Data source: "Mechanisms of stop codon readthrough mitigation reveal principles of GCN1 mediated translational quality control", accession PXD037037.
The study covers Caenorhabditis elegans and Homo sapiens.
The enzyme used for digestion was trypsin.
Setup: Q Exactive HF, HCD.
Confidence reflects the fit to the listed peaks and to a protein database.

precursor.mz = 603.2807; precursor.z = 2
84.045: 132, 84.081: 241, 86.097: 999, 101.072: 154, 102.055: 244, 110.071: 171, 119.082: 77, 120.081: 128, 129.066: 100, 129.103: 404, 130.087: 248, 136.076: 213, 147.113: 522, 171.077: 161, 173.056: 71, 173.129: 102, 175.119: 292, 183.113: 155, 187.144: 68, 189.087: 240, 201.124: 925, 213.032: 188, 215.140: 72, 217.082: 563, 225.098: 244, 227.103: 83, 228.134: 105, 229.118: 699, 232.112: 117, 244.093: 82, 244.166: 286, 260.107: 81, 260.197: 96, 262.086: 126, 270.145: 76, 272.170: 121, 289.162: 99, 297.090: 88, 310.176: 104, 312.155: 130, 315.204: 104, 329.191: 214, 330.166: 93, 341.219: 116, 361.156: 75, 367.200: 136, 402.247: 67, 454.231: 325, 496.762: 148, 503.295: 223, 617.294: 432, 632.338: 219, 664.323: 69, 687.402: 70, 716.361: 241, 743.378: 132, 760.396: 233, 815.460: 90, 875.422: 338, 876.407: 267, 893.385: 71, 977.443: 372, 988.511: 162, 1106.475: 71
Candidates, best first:
- VETC(+57.02)VYSGYK | 99%
PTMs: carbamidomethylation on C4
Elemental formula: C53H80N12O18S
Calculated monoisotopic mass: 1204.5434 Da
Precursor error: +2.8 ppm
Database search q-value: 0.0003
Observed mass: 1204.547 Da
Peaks accounted for:
m/z 84.045: imm. E-H2O
m/z 84.081: imm. K-NH3
m/z 102.055: imm. E
m/z 129.103: y1-H2O
m/z 130.087: y1-NH3
m/z 136.076: imm. Y
m/z 147.113: y1
m/z 201.124: a2
m/z 229.118: b2
m/z 310.176: y2
m/z 312.155: b3-H2O
m/z 330.166: b3
m/z 361.156: int(TC(+57.02)V)
m/z 367.200: y3
m/z 454.231: y4
m/z 617.294: y5
m/z 716.361: y6
m/z 977.443: y8
m/z 1106.475: y9